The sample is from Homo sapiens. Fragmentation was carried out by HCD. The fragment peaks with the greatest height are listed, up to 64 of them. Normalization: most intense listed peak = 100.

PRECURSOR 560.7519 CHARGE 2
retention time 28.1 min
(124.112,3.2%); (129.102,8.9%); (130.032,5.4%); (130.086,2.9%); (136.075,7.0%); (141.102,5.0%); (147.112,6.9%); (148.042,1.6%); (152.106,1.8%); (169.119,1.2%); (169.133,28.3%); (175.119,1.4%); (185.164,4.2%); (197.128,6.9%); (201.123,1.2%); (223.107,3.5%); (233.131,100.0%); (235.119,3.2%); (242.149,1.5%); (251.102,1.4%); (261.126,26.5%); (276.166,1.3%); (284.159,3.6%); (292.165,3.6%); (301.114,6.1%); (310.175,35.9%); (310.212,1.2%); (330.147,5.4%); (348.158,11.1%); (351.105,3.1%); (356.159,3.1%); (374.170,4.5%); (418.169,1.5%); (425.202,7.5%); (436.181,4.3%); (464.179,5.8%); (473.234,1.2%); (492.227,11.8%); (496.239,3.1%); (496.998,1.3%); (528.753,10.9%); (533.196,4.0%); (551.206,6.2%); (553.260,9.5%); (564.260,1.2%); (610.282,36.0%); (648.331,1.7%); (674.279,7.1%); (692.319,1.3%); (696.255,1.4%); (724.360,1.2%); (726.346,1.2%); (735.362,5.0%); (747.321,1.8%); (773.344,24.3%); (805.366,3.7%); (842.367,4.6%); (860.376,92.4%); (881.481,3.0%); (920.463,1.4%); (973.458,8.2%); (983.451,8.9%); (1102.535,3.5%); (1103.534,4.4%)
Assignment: M(ox)ISYGGADYK - very high, 99%
PTMs: oxidation on M1
Molecular formula: C49H73N11O17S
Calculated monoisotopic mass: 1119.4907 Da
Share of listed intensity explained: 74%
Source protein: Programmed cell death 1 ligand 1 (CD274, Q9NZQ7)
Protein's organism: Homo sapiens
Labelled peaks: a2 (233.131) | y8 (860.376) | y6 (610.282) | y2 (310.175) | b2 (261.126) | y7 (773.344) | b3 (348.158) | precursor-CH4SO++ (528.753) | y5 (553.260) | y1-H2O (129.102) | y9 (973.458) | y3 (425.202) | immonium Y (136.075) | y1 (147.112) | b2-CH4SO (197.128) | int(GGAD) (301.114) | b3-H2O (330.147) | y8-H2O (842.367) | b3-CH4SO (284.159) | y2-H2O (292.165) | int(SY-CO) (223.107) | y4 (496.239) | y1-NH3 (130.086) | int(SY) (251.102) | int(IS) (201.123)